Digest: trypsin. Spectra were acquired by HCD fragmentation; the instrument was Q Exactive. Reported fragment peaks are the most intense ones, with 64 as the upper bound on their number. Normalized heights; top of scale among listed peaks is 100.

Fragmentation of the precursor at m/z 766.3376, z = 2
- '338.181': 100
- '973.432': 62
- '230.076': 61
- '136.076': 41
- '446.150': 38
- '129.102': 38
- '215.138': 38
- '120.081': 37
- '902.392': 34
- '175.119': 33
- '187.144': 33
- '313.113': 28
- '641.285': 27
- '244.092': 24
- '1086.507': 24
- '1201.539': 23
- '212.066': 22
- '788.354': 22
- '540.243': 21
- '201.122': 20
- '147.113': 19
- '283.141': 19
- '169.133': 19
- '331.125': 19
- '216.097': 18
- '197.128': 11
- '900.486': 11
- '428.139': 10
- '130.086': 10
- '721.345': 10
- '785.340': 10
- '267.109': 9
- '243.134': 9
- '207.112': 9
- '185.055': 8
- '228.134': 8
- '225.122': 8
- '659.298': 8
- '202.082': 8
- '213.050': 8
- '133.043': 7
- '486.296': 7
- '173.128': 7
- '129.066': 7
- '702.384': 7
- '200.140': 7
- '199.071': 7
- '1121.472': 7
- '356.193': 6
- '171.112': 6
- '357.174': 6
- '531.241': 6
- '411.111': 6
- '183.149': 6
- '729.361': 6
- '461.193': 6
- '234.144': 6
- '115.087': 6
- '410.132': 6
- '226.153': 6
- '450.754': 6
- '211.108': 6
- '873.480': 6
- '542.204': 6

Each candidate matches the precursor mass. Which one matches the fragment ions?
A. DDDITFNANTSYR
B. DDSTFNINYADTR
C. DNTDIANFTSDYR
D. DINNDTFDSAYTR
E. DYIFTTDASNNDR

DNTDIANFTSDYR, candidate C.

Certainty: near certain, 99%
Identified fragments: 338.18: y2; 973.43: y8; 230.08: b2; 136.08: Imm-Y; 446.15: b4; 120.08: Imm-F; 902.39: y7; 175.12: y1; 313.11: b3-H2O; 641.29: y5; 1086.51: y9; 1201.54: y10; 212.07: b2-H2O; 788.35: y6; 540.24: y4; 331.13: b3; 216.10: int NT; 428.14: b4-H2O; 202.08: a2; 213.05: b2-NH3; 542.20: b5-NH3